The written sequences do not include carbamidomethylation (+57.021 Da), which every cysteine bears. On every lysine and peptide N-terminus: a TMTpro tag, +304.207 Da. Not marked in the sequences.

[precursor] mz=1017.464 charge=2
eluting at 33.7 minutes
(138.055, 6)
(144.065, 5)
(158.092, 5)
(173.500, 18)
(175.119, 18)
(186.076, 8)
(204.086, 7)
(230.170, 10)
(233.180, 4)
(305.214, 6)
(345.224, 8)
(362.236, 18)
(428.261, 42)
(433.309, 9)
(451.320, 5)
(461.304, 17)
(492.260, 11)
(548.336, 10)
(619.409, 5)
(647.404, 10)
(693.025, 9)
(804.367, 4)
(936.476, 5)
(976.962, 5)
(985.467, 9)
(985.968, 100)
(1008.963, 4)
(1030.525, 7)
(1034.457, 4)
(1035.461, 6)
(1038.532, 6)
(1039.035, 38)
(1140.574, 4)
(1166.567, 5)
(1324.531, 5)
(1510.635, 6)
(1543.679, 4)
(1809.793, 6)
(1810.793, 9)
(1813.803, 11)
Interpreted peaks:
  428.26 y4-CH4SO
  362.24 b1
  175.12 y1
  461.30 b2
  492.26 y4
  647.40 b4
  548.34 b3
  985.47 p-CH4SO²⁺
  433.31 a2
  345.22 y3
  305.21 cleaved tag
  936.48 b6
  619.41 a4
  1166.57 b8
  158.09 y1-NH3
  804.37 y7-CH4SO
  1034.46 y9-CH4SO
ID: GVSVCETECTDM(ox)GLR
Confidence: high, 99%
Alternative assignments: -
Formula: C74[13C]7H137N21[15N]2O31S3 | Share of listed intensity explained: 40% | From protein: Mitochondrial amidoxime reducing component 2 (Mtarc2, O88994) | Position in protein: 70-84 | Taxon: Rattus norvegicus | Precursor neutral mass: 2032.913 Da | Stretches of unproven order: C5-E6, T7-E8, C9-D11, G13-L14

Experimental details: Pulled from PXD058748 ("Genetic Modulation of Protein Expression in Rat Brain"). Taxonomy: Rattus norvegicus. Sample details: material: whole brain. The protein sample was treated with trypsin for digestion. The measurements used Orbitrap Fusion as the mass spectrometer and HCD for fragmentation.